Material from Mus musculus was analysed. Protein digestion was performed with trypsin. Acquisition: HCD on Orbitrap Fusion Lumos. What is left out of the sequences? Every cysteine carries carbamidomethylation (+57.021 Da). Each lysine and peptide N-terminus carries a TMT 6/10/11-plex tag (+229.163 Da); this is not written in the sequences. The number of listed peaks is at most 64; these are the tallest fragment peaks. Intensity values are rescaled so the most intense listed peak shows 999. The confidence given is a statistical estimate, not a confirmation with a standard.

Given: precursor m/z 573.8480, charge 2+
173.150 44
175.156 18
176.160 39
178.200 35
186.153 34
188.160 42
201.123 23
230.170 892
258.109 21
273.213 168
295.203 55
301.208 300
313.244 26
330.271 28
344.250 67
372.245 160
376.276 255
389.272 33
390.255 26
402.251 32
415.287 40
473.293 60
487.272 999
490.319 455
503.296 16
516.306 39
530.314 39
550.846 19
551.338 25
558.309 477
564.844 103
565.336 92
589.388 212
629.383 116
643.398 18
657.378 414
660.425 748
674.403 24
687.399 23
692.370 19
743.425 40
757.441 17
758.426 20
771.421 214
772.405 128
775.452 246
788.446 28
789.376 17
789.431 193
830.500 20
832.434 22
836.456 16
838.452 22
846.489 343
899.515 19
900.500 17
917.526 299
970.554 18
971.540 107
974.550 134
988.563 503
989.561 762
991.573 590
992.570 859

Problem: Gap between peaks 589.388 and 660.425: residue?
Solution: Gap of 71.037 observed, consistent with residue mass 71.037 for alanine (A).

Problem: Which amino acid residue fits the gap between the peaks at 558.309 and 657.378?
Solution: The two peaks differ by 99.069; this matches valine (V), residue mass 99.068.

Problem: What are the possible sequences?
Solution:
  AADAVNK (0.99)

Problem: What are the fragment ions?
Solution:
230.170,intact tag
258.109,int ADA
273.213,a1
301.208,b1
344.250,a2
372.245,b2
376.276,y1
473.293,y2-NH3
487.272,b3
490.319,y2
530.314,a4
558.309,b4
564.844,precursor-H2O++
565.336,precursor-NH3++
589.388,y3
629.383,a5
643.398,y4-NH3
657.378,b5
660.425,y4
743.425,a6
757.441,y5-H2O
758.426,y5-NH3
771.421,b6
775.452,y5
846.489,y6

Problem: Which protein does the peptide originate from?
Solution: Sorting nexin-2 (Snx2, Q9CWK8), residues 288 to 294.

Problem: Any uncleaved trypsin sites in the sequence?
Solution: None.